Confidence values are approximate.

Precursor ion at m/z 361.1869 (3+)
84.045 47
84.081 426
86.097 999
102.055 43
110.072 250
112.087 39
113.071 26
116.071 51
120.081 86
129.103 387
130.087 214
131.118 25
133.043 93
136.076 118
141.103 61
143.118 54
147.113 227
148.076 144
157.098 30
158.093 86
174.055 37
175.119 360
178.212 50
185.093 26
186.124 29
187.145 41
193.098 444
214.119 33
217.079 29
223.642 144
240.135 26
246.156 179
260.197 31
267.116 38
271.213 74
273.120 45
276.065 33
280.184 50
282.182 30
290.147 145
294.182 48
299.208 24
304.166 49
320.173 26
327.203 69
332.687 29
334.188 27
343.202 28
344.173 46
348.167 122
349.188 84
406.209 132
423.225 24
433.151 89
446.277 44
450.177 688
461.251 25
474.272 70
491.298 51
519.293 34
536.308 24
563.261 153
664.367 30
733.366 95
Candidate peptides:
1. [+42.0106]-YILSLC[+57.0215]DR (0.90)
Modifications: acetylation on the N-terminus and carbamidomethylation on C6 | Chemical formula: C47H76N12O15S | Calculated monoisotopic mass: 1080.5274 Da | Error: +10.6 ppm | Backbone bonds with an ion: 4 of 7 | Residues whose order the peaks leave open: Y1-S4
Interpreted peaks: 86.097 = immonium L/I; 112.087 = immonium R-NH3; 133.043 = immonium C(cam); 136.076 = immonium Y; 158.093 = y1-NH3+; 175.119 = y1+; 217.079 = y3-NH3++; 273.120 = y2-NH3+; 290.147 = y2+; 433.151 = y3-NH3+; 450.177 = y3+; 563.261 = y4+

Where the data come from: This sample is of Borreliella burgdorferi origin. Sample details: run type: fraction series; strain: B31-5A4; extract: total proteome, high pH reversed-phase fractionation; fraction: fraction 1.